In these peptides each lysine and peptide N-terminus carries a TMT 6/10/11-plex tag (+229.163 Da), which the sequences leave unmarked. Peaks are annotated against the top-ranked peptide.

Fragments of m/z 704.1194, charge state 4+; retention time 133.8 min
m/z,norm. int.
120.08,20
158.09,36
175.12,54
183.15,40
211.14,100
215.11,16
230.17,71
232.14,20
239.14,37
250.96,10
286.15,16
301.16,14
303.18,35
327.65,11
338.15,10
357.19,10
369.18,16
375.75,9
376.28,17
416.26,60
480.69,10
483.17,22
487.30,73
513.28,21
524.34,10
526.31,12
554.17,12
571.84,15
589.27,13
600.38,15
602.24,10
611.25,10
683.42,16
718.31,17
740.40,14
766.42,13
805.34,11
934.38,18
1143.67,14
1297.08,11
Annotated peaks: 175.12 y1; 571.84 y8++; 589.27 b3; 718.31 b4; 805.34 b5; 934.38 b6; 158.09 y1-NH3; 230.17 cleaved tag
Candidate sequences:
1. EDDESEIDAPLLDPESLSKPR (confidence 90%)
Modified residues: only the fixed ones
Elemental formula: C115[13C]8H199N27[15N]2O45
Precursor mass error: +3.6 ppm
Intensity explained: 25%
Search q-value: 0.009
Neutral mass: 2812.448 Da
Stretches of unproven order: E1-D3, I7-D13, P14-P20

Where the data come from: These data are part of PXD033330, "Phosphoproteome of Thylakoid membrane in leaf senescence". The sample analysed here came from Arabidopsis thaliana. The study asks how the thylakoid kinase STN7 affects leaf senescence in Arabidopsis. Thylakoid membrane proteomes and phosphoproteomes from wild type and stn7 mutant leaves across senescence were compared using 6-plex TMT labelling, with all conditions mixed in each run. Sample details: material: leaf thylakoid membrane; extract: phosphopeptides (Fe3+-NTA IMAC enrichment); fraction: 03. Enzyme used for proteolysis: trypsin. Instrument: Q Exactive.